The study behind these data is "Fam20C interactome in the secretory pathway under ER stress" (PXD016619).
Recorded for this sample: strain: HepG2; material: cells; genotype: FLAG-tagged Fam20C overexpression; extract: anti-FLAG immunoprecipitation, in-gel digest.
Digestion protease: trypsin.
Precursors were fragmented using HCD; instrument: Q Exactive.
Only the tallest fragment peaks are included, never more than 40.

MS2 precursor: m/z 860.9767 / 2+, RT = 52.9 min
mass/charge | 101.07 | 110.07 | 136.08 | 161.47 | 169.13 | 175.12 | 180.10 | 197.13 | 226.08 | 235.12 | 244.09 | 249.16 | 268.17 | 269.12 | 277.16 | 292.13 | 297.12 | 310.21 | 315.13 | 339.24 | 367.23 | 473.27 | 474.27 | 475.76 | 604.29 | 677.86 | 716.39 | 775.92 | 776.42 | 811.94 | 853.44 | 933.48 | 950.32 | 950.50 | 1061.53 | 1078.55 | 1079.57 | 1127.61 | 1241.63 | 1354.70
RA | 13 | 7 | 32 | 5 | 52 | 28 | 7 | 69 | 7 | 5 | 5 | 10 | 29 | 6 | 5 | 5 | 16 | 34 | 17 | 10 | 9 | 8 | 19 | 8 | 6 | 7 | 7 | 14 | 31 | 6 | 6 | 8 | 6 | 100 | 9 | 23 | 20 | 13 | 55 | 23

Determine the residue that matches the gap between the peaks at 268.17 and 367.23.
Peak-to-peak difference 99.06; matches valine (V), residue mass 99.07.

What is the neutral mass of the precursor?
1719.939 Da, i.e. (m/z − 1.00728) × 2.

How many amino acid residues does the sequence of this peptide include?
Its length is 15 residues.

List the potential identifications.
VAPVLYQPHLEALDR [high, 99%]

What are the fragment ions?
101.07 [Q immonium]; 110.07 [H immonium]; 136.08 [Y immonium]; 169.13 [PV-CO internal]; 175.12 [y1]; 197.13 [PV internal]; 235.12 [PH internal]; 249.16 [LY-CO internal]; 268.17 [b3]; 277.16 [LY internal]; 292.13 [YQ internal]; 310.21 [PVL internal]; 339.24 [a4]; 367.23 [b4]; 473.27 [PVLY internal]; 474.27 [y4]; 475.76 [y8++]; 677.86 [y11++]; 716.39 [y6]; 775.92 [y13++]; 853.44 [y7]; 933.48 [y8-NH3]; 950.50 [y8]; 1061.53 [y9-NH3]; 1078.55 [y9]; 1241.63 [y10]; 1354.70 [y11]